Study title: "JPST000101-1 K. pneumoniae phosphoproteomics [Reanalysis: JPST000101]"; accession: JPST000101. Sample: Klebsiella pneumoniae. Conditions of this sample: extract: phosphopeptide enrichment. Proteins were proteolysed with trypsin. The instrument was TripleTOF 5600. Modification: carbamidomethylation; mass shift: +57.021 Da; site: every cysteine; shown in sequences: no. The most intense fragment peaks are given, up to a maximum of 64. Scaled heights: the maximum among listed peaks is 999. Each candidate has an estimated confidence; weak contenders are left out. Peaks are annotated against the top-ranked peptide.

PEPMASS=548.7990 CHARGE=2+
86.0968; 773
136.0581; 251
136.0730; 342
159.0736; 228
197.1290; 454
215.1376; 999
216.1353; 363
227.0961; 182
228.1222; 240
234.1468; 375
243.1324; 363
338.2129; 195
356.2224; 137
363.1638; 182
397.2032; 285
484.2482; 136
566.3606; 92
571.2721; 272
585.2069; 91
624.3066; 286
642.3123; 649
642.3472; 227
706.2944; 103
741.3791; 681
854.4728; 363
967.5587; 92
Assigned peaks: y2 at 234.15; y3 at 397.20; y4 at 484.25; y5 at 571.27; y6 at 642.31; y7 at 741.38; y8 at 854.47; y9 at 967.56; b2 at 243.13; b3 at 356.22; y2-H2O at 216.14; y6-H2O at 624.31; b3-H2O at 338.21; a2 at 215.14; imm. L/I at 86.10; imm. Y at 136.07
Sequences that fit: {"ELLVASSYSK": 0.99}
Formula: C49H81N11O17; Theoretical neutral mass: 1095.5812 Da; Mass error: +2.1 ppm; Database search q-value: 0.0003; Residues whose order the peaks leave open: S9-K10